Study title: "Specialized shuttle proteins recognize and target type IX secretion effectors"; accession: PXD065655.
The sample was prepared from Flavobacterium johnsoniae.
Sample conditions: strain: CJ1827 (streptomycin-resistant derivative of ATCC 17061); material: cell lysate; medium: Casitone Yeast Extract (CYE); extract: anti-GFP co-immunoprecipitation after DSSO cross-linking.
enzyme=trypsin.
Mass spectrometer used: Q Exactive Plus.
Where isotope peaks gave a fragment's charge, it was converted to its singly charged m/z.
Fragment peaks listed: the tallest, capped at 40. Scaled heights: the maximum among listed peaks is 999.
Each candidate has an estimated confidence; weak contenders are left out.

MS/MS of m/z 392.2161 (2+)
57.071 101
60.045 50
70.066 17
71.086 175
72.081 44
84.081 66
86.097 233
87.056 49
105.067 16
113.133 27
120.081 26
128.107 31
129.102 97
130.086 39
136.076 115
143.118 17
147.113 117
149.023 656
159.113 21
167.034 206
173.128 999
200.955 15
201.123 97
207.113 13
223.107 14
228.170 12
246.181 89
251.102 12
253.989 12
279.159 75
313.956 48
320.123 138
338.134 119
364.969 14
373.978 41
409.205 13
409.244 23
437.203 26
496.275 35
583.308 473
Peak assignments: y1 +K at 147.11; y2 +V at 246.18; y3 +Y at 409.24; y4 +S at 496.28; y5 +S at 583.31; b2 +SI at 201.12; y1-H2O at 129.10; y1-NH3 at 130.09; y2-H2O at 228.17; a1 at 60.05; a2 at 173.13; int(SY-CO) at 223.11; int(SY) at 251.10; int(SSY-H2O) at 320.12; int(SSY) at 338.13; int(SSYV) at 437.20; imm. V at 72.08; imm. K-NH3 at 84.08; imm. L/I at 86.10; imm. Y at 136.08
Assignment: SISSYVK
Certainty: 0.99
Modified residues: none
Elemental formula: C35H58N8O12
Precursor mass error: +0.3 ppm
Intensity explained: 64%
Backbone bonds with an ion: 5 of 6
Measured neutral mass: 782.418 Da
Residues the ladder does not order: S1-I2